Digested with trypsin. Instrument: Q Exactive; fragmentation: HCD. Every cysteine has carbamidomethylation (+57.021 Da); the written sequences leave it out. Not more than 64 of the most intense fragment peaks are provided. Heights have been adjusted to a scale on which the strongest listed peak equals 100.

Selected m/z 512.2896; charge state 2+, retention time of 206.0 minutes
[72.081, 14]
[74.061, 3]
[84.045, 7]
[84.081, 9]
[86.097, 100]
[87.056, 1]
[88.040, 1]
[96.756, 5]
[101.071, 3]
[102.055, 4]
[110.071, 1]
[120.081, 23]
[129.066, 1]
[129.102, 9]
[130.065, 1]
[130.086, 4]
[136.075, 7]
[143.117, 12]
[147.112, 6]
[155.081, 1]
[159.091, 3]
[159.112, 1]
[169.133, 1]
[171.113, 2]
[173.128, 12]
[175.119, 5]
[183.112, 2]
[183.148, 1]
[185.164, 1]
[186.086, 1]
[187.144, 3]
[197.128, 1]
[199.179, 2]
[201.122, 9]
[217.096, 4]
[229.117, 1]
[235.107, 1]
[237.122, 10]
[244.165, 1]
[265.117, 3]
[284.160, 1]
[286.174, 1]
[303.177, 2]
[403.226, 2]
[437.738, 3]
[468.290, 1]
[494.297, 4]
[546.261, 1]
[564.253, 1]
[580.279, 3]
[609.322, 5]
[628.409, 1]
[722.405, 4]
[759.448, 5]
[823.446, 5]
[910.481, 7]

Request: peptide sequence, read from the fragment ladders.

The neutral mass calculated from the precursor m/z 512.2896 and charge 2+ is 1022.565 Da.

The y ladder begins at 19.018 (water plus a proton) and is read from the C-terminus:
y1 147.112: +128.094 = K
y(n) 494.297: +347.185 = an unresolved gap
y(n) 609.322: +115.025 = D
y(n) 722.405: +113.083 = L/I
y(n) 823.446: +101.041 = T
y(n) 910.481: +87.035 = S
Subtracting the last y ion from MH+: 113.09 = L/I

Reading, N- to C-terminus: LSTLD{347.185}K (unresolved stretches are given as masses). L stands for leucine or isoleucine, which have the same mass.

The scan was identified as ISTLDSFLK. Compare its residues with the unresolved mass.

SFL accounts for the 347.185 gap (calc. 347.185).
The whole peptide comes to 1022.565 Da, against 1022.565 measured.

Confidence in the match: confident, 99%
Explained peaks: 147.112 [y1] | 494.297 [y4] | 609.322 [y5] | 722.405 [y6] | 823.446 [y7] | 910.481 [y8] | 201.122 [b2] | 129.102 [y1-H2O] | 130.086 [y1-NH3] | 403.226 [y7-H2O++] | 183.112 [b2-H2O] | 284.160 [b3-H2O] | 173.128 [a2] | 217.096 [int SF-H2O] | 229.117 [int LD] | 235.107 [int SF] | 74.061 [Imm-T] | 84.081 [Imm-K-NH3] | 86.097 [Imm-L/I] | 88.040 [Imm-D] | 120.081 [Imm-F]